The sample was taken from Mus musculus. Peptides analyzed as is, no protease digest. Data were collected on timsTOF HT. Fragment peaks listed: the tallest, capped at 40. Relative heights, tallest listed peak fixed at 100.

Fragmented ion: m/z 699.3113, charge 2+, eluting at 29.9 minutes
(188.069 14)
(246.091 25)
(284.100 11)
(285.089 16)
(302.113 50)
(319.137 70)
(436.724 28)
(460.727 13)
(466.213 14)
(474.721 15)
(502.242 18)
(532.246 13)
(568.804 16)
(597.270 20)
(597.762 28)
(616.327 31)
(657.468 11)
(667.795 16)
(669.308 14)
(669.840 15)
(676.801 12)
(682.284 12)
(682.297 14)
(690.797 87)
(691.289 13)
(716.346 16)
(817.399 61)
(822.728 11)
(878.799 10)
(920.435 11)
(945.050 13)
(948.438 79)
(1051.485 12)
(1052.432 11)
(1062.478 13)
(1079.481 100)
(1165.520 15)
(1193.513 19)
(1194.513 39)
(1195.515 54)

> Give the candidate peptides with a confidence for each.
MTLNRNSMMNW (confidence 99%)

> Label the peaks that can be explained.
y2 (319.137); y8 (1052.432); y9 (1165.520); b5 (616.327); b7 (817.399); b8 (948.438); b8^2 (474.721); b9 (1079.481); b10 (1193.513); b10^2 (597.270); y2-17 (302.113); b8-17^2 (466.213); a9 (1051.485); precursor-17^2 (690.797); int MN (246.091)

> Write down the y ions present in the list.
y2, y8 and y9.

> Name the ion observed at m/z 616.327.
m/z: 616.327 | Ion: b5 | Description: the first 5 residues (MTLNR), charge 1+